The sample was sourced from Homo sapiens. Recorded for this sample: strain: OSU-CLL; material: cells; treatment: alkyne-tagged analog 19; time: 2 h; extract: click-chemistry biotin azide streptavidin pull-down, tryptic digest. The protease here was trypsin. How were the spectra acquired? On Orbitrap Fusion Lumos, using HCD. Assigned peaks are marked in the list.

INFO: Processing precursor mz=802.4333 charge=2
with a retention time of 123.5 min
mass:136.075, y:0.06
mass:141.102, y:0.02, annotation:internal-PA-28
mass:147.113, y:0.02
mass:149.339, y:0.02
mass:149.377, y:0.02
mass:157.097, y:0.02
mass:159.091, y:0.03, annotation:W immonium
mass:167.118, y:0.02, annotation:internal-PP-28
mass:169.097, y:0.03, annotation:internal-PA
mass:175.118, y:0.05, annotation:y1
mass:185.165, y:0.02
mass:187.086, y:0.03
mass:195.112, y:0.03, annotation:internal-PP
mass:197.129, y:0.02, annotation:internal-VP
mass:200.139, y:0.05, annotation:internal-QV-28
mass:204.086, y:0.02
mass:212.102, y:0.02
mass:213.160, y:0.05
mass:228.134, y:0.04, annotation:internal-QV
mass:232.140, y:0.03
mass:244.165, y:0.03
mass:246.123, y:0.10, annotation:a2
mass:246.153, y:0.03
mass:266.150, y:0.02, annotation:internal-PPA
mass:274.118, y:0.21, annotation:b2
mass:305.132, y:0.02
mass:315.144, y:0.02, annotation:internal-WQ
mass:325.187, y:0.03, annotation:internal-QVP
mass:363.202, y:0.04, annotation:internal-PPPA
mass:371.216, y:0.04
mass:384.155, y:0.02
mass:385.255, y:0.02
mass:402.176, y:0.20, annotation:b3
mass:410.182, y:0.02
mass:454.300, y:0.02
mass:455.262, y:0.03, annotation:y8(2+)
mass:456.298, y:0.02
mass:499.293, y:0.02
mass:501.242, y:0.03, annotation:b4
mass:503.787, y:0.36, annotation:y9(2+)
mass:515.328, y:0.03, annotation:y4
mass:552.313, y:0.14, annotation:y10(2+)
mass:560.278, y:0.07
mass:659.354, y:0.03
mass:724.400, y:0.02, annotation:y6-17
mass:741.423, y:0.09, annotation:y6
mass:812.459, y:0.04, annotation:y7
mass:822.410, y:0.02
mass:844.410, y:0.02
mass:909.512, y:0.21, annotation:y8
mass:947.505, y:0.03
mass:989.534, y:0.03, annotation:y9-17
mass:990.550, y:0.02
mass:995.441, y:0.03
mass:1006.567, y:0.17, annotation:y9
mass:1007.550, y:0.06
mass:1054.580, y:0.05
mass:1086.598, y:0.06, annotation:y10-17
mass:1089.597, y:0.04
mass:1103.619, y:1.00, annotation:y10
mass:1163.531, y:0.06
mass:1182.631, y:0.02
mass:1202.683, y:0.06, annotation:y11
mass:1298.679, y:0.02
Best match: SWQVPPPAPEVQIR
Chance of being right: 99%
Formula: C74H114N20O20 | Monoisotopic mass: 1602.8518 Da | Matched intensity: 76% | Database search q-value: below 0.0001 | Protein: BRISC and BRCA1-A complex member 1 (BABAM1, Q9NWV8) | Protein's organism: Homo sapiens | Order not shown by the fragments: S1-W2, P9-E10, V11-I13